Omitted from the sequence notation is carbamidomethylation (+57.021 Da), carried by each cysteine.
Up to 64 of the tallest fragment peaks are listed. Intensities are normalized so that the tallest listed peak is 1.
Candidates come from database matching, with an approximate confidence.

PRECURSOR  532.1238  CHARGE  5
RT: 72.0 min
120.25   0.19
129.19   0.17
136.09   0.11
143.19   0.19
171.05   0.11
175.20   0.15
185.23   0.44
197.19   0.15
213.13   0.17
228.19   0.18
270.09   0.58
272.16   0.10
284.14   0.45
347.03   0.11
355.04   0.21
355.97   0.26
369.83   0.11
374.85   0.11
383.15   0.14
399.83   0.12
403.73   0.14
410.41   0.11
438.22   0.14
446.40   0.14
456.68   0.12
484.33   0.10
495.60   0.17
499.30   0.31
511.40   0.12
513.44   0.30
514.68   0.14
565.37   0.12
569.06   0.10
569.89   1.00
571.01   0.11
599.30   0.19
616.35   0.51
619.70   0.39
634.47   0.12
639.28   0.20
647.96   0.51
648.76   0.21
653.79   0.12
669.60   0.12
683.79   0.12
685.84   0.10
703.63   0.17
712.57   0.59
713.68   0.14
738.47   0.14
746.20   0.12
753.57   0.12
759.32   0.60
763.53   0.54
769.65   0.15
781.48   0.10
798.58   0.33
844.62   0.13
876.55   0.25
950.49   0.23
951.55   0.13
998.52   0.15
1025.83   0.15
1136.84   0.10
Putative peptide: VIGLPGDKIQVIEGVLNINGKPVKR - 99%
Modifications: none; Theoretical neutral mass: 2655.5800 Da; Error: +1.0 ppm; Cleavages seen: 11 of 24; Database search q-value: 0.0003; Stretches of unproven order: V1-I2, P5-Q10, V11-I12, L16-I18, N19-K21, P22-K24
Fragment ions:
175.20 → y1
185.23 → a2
213.13 → b2
270.09 → b3
383.15 → b4
399.83 → y7²⁺
499.30 → y4
511.40 → b10²⁺
513.44 → y9²⁺ or y14³⁺
569.89 → y10²⁺
619.70 → y11²⁺
647.96 → y12²⁺
712.57 → y13²⁺
781.48 → y7-NH3
798.58 → y7
876.55 → b9-NH3

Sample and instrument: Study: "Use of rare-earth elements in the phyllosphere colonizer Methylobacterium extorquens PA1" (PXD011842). The sample originates from Methylorubrum extorquens PA1. The sample: strain: PA1; material: bacterial cells. Cleavage enzyme: trypsin. Instrument and fragmentation method: Orbitrap Fusion, HCD. The fragment scans are low resolution (about ±0.5 m/z).